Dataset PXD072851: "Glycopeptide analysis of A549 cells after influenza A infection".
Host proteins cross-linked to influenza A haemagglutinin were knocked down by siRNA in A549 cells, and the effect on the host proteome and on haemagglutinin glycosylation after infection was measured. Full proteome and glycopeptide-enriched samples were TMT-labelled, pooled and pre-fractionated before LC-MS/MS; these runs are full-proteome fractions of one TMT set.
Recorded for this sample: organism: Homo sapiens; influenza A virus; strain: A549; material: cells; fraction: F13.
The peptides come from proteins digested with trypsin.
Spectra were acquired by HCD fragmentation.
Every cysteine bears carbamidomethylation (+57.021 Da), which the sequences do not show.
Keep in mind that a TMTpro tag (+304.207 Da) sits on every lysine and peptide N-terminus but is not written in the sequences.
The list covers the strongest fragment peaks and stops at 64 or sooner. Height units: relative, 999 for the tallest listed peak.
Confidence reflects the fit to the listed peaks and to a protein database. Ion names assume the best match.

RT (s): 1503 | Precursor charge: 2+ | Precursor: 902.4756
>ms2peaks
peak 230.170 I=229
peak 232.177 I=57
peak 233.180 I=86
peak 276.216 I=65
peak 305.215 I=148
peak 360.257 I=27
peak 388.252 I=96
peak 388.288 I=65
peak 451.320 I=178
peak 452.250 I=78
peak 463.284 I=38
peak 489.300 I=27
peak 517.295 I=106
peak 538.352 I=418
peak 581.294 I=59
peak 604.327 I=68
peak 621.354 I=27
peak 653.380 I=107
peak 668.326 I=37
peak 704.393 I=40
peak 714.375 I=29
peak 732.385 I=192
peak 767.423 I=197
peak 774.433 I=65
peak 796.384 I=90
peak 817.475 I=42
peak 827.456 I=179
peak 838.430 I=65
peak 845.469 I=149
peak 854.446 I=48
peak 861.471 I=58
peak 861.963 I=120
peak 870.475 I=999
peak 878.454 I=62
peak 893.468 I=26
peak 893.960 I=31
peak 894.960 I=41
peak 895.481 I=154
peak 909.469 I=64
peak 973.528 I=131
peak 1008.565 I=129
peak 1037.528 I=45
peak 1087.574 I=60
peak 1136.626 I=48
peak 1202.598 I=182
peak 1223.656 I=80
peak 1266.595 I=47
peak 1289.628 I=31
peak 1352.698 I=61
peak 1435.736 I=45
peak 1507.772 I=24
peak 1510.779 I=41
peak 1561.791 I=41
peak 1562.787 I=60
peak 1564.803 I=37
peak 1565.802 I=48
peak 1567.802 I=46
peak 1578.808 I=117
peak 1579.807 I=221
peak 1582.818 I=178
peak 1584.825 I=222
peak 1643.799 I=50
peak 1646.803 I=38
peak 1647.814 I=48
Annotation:
* 451.320 = y1 +K
* 538.352 = y2 +S
* 653.380 = y3 +D
* 767.423 = y4 +N
* 895.481 = y5 +Q
* 1008.565 = y6 +L
* 1136.626 = y7 +Q
* 1223.656 = y8 +S
* 1352.698 = y9 +E
* 452.250 = b1 +M[Oxidation]
* 581.294 = b2 +E
* 668.326 = b3 +S
* 796.384 = b4 +Q
* 909.469 = b5 +L
* 1037.528 = b6 +Q
* 1266.595 = b8 +ND
* 878.454 = y5-NH3
* 517.295 = b2-CH4SO
* 604.327 = b3-CH4SO
* 732.385 = b4-CH4SO
* 845.469 = b5-CH4SO
* 973.528 = b6-CH4SO
* 1087.574 = b7-CH4SO
* 1202.598 = b8-CH4SO
* 1289.628 = b9-CH4SO
* 870.475 = prec-CH4SO^2
* 893.468 = prec-H2O^2
* 893.960 = prec-NH3^2
* 305.215 = cleaved tag
Assignment: M[Oxidation]ESQLQNDSK
Confidence in the match: 99%
Other candidates: nothing close
Modifications: oxidation on M1
Mass error: +2.0 ppm
Explained intensity: 60%
Backbone bonds with an ion: 9 of 9
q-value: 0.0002
Residues whose order the peaks leave open: none